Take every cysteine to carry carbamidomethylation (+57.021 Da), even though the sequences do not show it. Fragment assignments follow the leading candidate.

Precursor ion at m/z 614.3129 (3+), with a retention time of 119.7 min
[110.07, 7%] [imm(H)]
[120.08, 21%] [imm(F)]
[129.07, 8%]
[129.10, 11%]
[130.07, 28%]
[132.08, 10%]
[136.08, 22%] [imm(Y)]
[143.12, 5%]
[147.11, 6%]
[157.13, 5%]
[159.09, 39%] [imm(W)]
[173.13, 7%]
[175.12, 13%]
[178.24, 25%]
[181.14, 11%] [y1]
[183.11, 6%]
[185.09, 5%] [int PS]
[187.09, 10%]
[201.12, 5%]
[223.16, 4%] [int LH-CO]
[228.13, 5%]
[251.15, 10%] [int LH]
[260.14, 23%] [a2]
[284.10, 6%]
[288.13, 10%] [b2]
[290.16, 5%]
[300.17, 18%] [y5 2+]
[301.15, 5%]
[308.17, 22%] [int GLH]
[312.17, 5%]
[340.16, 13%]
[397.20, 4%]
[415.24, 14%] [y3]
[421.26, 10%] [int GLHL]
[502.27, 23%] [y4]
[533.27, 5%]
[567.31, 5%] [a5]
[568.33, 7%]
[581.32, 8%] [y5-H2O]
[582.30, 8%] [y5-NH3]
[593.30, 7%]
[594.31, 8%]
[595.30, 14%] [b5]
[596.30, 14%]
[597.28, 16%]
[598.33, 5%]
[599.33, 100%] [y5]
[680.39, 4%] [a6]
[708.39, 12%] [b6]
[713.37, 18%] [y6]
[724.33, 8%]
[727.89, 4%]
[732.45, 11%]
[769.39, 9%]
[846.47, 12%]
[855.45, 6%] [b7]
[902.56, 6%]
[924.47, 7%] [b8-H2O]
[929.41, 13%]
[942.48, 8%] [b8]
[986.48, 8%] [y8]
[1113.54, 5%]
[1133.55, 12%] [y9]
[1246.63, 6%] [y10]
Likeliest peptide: TWGLHLFSWNPSYAR(+6.02)
P(correct): 99%
Modified residues: a heavy SILAC label on R15 | Precursor error: +0.9 ppm | Share of listed intensity explained: 59% | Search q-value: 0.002 | Protein: Lactadherin (MFGE8, Q08431) | Position in protein: 254-268 | Observed mass: 1839.917 Da

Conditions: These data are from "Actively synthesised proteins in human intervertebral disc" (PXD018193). Taxonomy: Homo sapiens. The enzyme used for digestion was trypsin. Instrument: Orbitrap Fusion Lumos; fragmentation: HCD.